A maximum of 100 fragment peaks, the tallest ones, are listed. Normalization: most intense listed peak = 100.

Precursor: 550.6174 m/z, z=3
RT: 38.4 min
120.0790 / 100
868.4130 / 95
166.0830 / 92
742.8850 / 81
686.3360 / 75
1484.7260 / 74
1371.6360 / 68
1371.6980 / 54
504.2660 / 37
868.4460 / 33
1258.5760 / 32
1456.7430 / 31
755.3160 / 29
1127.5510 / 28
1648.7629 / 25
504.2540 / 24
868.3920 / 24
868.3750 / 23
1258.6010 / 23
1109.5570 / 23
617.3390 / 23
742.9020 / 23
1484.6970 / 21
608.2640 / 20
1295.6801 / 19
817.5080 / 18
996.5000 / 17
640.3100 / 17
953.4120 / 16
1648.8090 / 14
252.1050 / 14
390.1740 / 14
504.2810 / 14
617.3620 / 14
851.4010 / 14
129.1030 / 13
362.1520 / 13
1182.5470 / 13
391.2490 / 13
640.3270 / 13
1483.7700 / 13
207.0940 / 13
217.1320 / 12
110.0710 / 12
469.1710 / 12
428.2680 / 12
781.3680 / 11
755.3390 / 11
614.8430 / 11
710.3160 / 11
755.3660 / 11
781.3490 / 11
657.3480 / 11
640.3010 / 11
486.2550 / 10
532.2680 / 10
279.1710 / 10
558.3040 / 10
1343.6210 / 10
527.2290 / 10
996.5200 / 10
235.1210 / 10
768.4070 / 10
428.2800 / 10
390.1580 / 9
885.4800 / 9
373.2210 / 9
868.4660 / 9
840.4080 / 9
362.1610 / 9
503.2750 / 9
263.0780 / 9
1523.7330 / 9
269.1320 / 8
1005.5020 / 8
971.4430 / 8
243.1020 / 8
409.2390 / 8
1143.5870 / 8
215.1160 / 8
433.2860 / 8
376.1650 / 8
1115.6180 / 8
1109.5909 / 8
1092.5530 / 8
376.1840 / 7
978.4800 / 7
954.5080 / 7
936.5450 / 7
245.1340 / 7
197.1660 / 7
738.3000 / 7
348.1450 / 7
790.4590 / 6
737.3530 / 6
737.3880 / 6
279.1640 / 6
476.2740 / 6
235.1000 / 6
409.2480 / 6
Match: MPHNQFIKMMIIF (very strong, 99%)
Chemical formula: C77H120N18O16S3
Calculated mass: 1648.8292 Da
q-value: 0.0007
From protein: Lysosomal-associated transmembrane protein 5 (LAPTM5, Q13571)
Residues whose order the peaks leave open: M1-Q5
Interpreted peaks:
110.0710  immonium H
120.0790  immonium F
166.0830  y1
235.1210  int. PH
245.1340  int. MI
252.1050  int. HN
279.1710  y2
348.1450  b3-H2O
390.1740  int. NQF
504.2660  int. IKMM
527.2290  int. HNQF
608.2640  b5
686.3360  b11^2+
738.3000  b6-NH3
742.8850  b12^2+
755.3390  b6
851.4010  b7-NH3
868.4130  b7
978.4800  b8-H2O
996.5000  b8
1109.5570  b9-H2O
1127.5510  b9
1258.6010  b10
1371.6980  b11
1484.7260  b12

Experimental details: Material from Homo sapiens was analysed. Sample conditions: run type: fraction series; strain: IHW09013; material: HLA-homozygous B lymphoblastoid cells; medium: RPMI with 15% fetal bovine serum and sodium pyruvate; extract: HLA-DQ-bound peptides (SPVL3 antibody affinity eluate); fraction: RP-HPLC fraction 27. Data were acquired on peptides that had not been treated with a protease. These spectra were measured on TripleTOF 5600.